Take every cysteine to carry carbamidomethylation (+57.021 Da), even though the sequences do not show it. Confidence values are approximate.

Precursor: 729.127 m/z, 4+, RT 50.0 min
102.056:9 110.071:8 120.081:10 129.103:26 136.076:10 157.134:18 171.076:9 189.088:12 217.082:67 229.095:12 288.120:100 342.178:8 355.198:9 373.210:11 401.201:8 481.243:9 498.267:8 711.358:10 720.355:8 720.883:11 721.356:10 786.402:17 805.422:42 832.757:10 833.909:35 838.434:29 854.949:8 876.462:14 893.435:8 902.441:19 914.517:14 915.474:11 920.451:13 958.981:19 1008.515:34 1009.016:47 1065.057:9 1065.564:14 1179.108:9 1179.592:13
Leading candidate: TDAIGVNNIVLHPGAYTEKDPEYGIAR - 0.90
Explained intensity: 75% | Backbone bonds with an ion: 12 of 26 | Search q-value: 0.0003 | Protein: Probable endonuclease 4 (nfo, A0ABT6TKI4) | Residues: 97-123
What each peak is:
m/z 288.12: b3+
m/z 217.08: b2+
m/z 1009.02: y18++ iso1
m/z 805.42: y7+
m/z 833.91: y15++
m/z 1008.52: y18++
m/z 838.43: y23+++
m/z 958.98: y17++
m/z 902.44: y16++
m/z 786.40: y21+++
m/z 1065.56: y19++ iso1
m/z 920.45: y8+
m/z 189.09: a2+
m/z 229.10: int(NN)
m/z 373.21: a4+
m/z 721.36: y12++
m/z 136.08: Imm-Y
m/z 102.06: Imm-E
m/z 1179.11: y21++
m/z 1065.06: y19++
m/z 342.18: int(NNI)
m/z 110.07: Imm-H
m/z 893.44: y16-H2O++
m/z 401.20: b4+

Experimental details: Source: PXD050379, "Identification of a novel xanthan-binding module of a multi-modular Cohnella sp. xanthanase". The sample comes from Cohnella sp. Experimental condition: strain: 56 VKM B-36720; genome: JAZDQE000000000; material: culture supernatant (secretome); extract: in-gel tryptic digest. Protease used: trypsin. Precursors were fragmented using HCD; instrument: Q Exactive HF.